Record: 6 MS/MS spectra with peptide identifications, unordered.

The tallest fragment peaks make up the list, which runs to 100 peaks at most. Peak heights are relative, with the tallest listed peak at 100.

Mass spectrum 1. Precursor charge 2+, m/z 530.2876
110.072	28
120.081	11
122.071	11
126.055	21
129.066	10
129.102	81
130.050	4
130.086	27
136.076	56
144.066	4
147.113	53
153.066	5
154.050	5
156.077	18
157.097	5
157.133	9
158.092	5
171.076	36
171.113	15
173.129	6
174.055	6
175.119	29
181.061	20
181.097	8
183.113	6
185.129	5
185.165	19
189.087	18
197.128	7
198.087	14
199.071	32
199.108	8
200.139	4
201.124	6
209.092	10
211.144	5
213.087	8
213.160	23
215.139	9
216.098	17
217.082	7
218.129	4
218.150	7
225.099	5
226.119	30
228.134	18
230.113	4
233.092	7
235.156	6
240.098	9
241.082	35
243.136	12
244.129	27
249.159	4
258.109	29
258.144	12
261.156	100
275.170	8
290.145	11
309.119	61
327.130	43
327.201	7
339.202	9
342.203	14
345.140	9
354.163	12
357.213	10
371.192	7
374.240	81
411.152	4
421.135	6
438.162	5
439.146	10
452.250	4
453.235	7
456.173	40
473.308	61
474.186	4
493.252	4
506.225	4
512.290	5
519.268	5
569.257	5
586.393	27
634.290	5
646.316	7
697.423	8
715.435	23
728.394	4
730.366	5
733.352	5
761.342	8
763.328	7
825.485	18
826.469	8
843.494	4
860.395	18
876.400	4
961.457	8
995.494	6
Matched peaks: 147.113 = y1 +K, 261.156 = y2 +N, 374.240 = y3 +L, 473.308 = y4 +V, 586.393 = y5 +I, 715.435 = y6 +E, 843.494 = y7 +Q, 217.082 = b2 +ES, 345.140 = b3 +Q, 474.186 = b4 +E, 129.102 = y1-H2O, 130.086 = y1-NH3, 244.129 = y2-NH3, 357.213 = y3-NH3, 697.423 = y6-H2O, 825.485 = y7-H2O, 826.469 = y7-NH3, 199.071 = b2-H2O, 327.130 = b3-H2O, 456.173 = b4-H2O, 569.257 = b5-H2O, 189.087 = a2, 327.201 = int VLN, 342.203 = int EIV, 371.192 = int QEI
Matches:
1. ESQEIVLNK [firm, 99%]
Precursor neutral mass: 1058.561 Da; Order not fixed by the main ion series: E1-S2

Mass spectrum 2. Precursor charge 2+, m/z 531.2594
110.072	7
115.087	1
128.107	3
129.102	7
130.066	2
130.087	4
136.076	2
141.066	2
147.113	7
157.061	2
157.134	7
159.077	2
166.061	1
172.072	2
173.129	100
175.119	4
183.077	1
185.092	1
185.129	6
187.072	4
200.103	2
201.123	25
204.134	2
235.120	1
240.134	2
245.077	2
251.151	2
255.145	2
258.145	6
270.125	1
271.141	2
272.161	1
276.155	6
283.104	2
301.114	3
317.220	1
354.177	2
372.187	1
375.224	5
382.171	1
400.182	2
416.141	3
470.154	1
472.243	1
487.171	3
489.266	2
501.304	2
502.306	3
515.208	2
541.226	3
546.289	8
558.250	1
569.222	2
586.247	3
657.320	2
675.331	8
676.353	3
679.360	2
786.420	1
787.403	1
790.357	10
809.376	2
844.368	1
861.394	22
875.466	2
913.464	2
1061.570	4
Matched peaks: 147.113 = y1 +K, 276.155 = y2 +E, 375.224 = y3 +V, 489.266 = y4 +N, 546.289 = y5 +G, 675.331 = y6 +E, 790.357 = y7 +D, 861.394 = y8 +A, 201.123 = b2 +SL, 272.161 = b3 +A, 129.102 = y1-H2O, 130.087 = y1-NH3, 258.145 = y2-H2O, 472.243 = y4-NH3, 657.320 = y6-H2O, 844.368 = y8-NH3, 173.129 = a2, 157.134 = int LA-CO, 159.077 = int AD-CO, 172.072 = int GN, 185.129 = int LA, 187.072 = int AD, 245.077 = int DE, 271.141 = int GNV, 283.104 = int EGN-H2O, 301.114 = int EGN, 400.182 = int EGNV, 416.141 = int DEGN
Matches:
1. SLADEGNVEK [firm, 99%]
Precursor neutral mass: 1060.504 Da; Order not fixed by the main ion series: S1-L2

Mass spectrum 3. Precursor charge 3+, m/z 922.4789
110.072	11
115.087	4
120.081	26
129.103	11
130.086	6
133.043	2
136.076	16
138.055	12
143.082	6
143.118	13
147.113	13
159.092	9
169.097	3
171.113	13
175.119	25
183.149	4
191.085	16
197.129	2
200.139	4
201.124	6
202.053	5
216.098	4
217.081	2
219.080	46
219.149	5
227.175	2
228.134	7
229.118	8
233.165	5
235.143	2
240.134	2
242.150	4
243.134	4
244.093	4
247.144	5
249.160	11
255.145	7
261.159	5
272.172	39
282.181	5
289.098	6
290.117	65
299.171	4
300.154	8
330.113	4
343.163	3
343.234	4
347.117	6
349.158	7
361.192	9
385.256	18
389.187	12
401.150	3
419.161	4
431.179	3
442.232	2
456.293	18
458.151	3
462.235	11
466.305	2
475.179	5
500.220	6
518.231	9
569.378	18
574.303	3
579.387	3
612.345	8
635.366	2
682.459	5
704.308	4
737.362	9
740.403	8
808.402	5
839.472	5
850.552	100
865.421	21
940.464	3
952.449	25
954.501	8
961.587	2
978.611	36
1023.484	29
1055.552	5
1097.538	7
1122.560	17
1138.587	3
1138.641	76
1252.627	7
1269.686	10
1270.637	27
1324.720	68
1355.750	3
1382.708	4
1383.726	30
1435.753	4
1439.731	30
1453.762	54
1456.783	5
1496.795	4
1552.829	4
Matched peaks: 175.119 = y1 +R, 574.303 = y5, 737.362 = y6 +Y, 808.402 = y7 +A, 865.421 = y8 +G, 952.449 = y9 +S, 1023.484 = y10 +A, 1122.560 = y11 +V, 1382.708 = y13 +LF, 612.345 = b6, 740.403 = b7 +Q, 839.472 = b8 +V, 954.501 = b9 +D, 1055.552 = b10 +T, 1270.637 = b12 +TN, 1383.726 = b13 +I, 1496.795 = b14 +L, 1138.587 = b11-H2O, 1252.627 = b12-H2O, 216.098 = int ASG, 244.093 = int GDA, 299.171 = int AVQ, 343.163 = int QVD, 442.232 = int VQVD, 120.081 = immonium F, 136.076 = immonium Y
Matches:
1. LRGDAVQVDTTNILFVASGAYNGLDR [firm, 99%]
Precursor neutral mass: 2764.415 Da; Order not fixed by the main ion series: L1-V6, T11-N12, N22-D25

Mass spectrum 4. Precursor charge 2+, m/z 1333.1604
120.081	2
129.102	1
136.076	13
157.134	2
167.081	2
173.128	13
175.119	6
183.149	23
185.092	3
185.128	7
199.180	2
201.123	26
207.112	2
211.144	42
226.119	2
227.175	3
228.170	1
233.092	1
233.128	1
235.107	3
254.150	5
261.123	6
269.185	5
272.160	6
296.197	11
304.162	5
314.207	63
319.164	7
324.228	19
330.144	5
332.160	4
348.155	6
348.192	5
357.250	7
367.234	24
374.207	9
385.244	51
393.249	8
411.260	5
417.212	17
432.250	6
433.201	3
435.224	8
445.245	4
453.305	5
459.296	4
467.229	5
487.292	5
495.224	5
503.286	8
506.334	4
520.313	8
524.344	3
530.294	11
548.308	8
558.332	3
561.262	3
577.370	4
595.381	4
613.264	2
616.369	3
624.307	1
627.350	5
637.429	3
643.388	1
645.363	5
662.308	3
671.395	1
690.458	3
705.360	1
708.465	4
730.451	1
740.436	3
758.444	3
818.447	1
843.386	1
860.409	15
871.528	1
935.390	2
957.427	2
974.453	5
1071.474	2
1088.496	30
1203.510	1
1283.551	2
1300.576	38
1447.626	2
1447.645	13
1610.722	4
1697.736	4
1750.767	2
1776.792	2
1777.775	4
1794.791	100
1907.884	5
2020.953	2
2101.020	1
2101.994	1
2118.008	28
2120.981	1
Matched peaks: 175.119 = y1 +R, 304.162 = y2 +E, 433.201 = y3 +E, 561.262 = y4 +Q, 662.308 = y5 +T, 860.409 = y7 +PT, 974.453 = y8 +N, 1088.496 = y9 +N, 1300.576 = y11 +PD, 1447.645 = y12 +F, 1610.722 = y13 +Y, 1697.736 = y14 +S, 1794.791 = y15 +P, 1907.884 = y16 +I, 2020.953 = y17 +I, 2118.008 = y18 +P, 201.123 = b2 +SI, 314.207 = b3 +L, 385.244 = b4 +A, 548.308 = b5 +Y, 645.363 = b6 +P, 758.444 = b7 +I, 871.528 = b8 +I, 843.386 = y7-NH3, 957.427 = y8-NH3, 1071.474 = y9-NH3, 1283.551 = y11-NH3, 1776.792 = y15-H2O, 1777.775 = y15-NH3, 296.197 = b3-H2O, 367.234 = b4-H2O, 530.294 = b5-H2O, 627.350 = b6-H2O, 740.436 = b7-H2O, 173.128 = a2, 357.250 = a4, 520.313 = a5, 730.451 = a7, 157.134 = int LA-CO, 167.081 = int PS-H2O, 183.149 = int PI-CO, 185.092 = int PS, 185.128 = int LA, 199.180 = int IL-CO, 207.112 = int AY-CO, 211.144 = int PI, 227.175 = int IL, 233.128 = int YP-CO, 235.107 = int AY, 261.123 = int YP, 324.228 = int PII, 330.144 = int PSY-H2O, 332.160 = int AYP, 348.155 = int PSY, 348.192 = int LAY, 374.207 = int YPI, 411.260 = int IIPS, 445.245 = int LAYP, 487.292 = int YPII, 495.224 = int PSYF, 120.081 = immonium F, 136.076 = immonium Y
Matches:
1. SILAYPIIPSYFPDNNPTTQEER [firm, 99%]
Precursor neutral mass: 2664.306 Da; Order not fixed by the main ion series: S1-I2, P13-D14, P17-T18

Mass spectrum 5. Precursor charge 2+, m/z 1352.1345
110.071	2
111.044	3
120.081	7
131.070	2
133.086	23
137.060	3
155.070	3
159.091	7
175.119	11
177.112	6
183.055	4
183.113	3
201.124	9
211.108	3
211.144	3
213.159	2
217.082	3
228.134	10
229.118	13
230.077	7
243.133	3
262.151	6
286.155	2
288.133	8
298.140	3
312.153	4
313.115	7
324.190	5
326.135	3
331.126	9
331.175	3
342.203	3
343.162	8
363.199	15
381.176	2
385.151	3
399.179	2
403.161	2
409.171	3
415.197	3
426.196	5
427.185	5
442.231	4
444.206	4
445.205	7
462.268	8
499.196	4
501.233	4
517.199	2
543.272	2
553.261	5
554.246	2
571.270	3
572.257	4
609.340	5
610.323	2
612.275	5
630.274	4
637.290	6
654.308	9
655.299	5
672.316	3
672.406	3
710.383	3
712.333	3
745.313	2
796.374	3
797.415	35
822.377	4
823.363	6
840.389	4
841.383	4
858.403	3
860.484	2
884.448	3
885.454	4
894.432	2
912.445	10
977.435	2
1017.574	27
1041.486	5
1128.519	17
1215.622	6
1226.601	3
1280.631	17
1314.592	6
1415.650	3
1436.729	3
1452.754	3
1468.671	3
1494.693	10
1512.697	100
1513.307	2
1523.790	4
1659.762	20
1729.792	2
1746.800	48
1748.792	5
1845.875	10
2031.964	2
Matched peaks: 175.119 = y1 +R, 262.151 = y2 +S, 363.199 = y3 +T, 462.268 = y4 +V, 609.340 = y5 +F, 710.383 = y6 +T, 797.415 = y7 +S, 912.445 = y8 +D, 1041.486 = y9 +E, 1128.519 = y10 +S, 1314.592 = y11 +W, 1415.650 = y12 +T, 1512.697 = y13 +P, 1659.762 = y14 +F, 1746.800 = y15 +S, 1845.875 = y16 +V, 2031.964 = y17 +W, 229.118 = b2 +EV, 342.203 = b3 +L, 571.270 = b5 +ND, 672.316 = b6 +T, 858.403 = b7 +W, 894.432 = y8-H2O, 1494.693 = y13-H2O, 211.108 = b2-H2O, 324.190 = b3-H2O, 553.261 = b5-H2O, 554.246 = b5-NH3, 654.308 = b6-H2O, 655.299 = b6-NH3, 840.389 = b7-H2O, 201.124 = a2, 213.159 = int VL, 217.082 = int DT, 228.134 = int LN, 230.077 = int ND, 286.155 = int WV, 288.133 = int TW, 313.115 = int NDT-H2O, 331.126 = int NDT, 343.162 = int LND, 385.151 = int DTW-H2O, 403.161 = int DTW, 442.231 = int VLND, 444.206 = int LNDT, 120.081 = immonium F, 159.091 = immonium W
Matches:
1. EVLNDTWVSFPTWSEDSTFVTSR [firm, 99%]
Precursor neutral mass: 2702.254 Da; Order not fixed by the main ion series: E1-V2, N4-D5

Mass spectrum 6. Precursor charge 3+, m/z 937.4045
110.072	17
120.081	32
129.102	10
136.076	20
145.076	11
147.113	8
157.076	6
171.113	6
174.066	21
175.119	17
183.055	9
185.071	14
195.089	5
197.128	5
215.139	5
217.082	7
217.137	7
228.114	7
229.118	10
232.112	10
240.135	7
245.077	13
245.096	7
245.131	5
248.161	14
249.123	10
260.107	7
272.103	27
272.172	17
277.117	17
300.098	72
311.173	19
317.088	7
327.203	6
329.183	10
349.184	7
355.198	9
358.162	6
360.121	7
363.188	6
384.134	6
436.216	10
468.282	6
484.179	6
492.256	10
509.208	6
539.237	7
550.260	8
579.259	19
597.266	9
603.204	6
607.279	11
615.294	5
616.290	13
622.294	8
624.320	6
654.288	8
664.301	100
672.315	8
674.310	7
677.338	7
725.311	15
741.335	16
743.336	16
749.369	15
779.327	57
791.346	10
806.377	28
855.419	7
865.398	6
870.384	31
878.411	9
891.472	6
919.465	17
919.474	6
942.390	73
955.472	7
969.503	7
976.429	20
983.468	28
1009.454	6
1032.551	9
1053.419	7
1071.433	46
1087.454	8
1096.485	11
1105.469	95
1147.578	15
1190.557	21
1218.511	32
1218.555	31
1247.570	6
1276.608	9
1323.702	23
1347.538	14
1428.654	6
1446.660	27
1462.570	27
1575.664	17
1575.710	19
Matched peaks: 147.113 = y1 +K, 248.161 = y2 +T, 363.188 = y3 +D, 579.259 = y5 +TD, 749.369 = y7 +GL, 878.411 = y8 +E, 1009.454 = y9 +M, 1096.485 = y10 +S, 245.131 = b2 +ML, 624.320 = b5 +LEH, 870.384 = b7 +MD, 983.468 = b8 +I, 129.102 = y1-H2O, 217.137 = a2, 955.472 = a8, 110.072 = immonium H
Matches:
1. MLLEHMDIPM[Oxidation]DQDESMEGLTDDTK [good, 90%]
Precursor neutral mass: 2809.192 Da; Order not fixed by the main ion series: M1-L2, L3-H5, M6-D7, P9-E14, G18-L19, T20-D21

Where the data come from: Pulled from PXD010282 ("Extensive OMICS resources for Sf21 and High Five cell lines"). Organisms in this study: Spodoptera frugiperda and Trichoplusia ni. The digesting enzyme was trypsin. Peaks come from MaxQuant's processed lists, in which most multiply charged fragments are given as 1+.